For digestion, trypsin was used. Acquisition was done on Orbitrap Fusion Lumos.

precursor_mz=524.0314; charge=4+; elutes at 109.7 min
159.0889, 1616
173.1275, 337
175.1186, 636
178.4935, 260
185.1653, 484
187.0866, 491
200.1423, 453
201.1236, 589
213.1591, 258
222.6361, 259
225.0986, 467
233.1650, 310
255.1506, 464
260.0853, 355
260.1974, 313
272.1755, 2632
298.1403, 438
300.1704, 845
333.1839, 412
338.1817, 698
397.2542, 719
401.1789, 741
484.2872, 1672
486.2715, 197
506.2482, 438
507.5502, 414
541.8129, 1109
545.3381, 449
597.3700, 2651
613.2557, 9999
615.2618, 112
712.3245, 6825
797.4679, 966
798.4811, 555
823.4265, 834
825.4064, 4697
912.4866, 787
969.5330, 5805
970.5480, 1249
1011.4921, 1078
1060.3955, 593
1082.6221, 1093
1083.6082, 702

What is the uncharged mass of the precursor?
It comes to 2092.096 Da, via (m/z − 1.00728) × 4.

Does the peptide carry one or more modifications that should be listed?
None.

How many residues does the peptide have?
The peptide is 18 residues long.

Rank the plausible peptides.
DREPDVLWIGDSIISHLK (99%)

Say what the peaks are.
b5: 613.2557
b6: 712.3245
y9: 969.5330
b7: 825.4064
y5: 597.3700
int LW-CO: 272.1755
y4: 484.2872
Imm-W: 159.0889
y10++: 541.8129
y10: 1082.6221
b8: 1011.4921
int LW: 300.1704
b3: 401.1789
y3: 397.2542
int ISH: 338.1817
int SI: 201.1236
int VL-CO: 185.1653
int SH: 225.0986
b8++: 506.2482
int GDS: 260.0853
int SI-CO: 173.1275
y2: 260.1974
int VL: 213.1591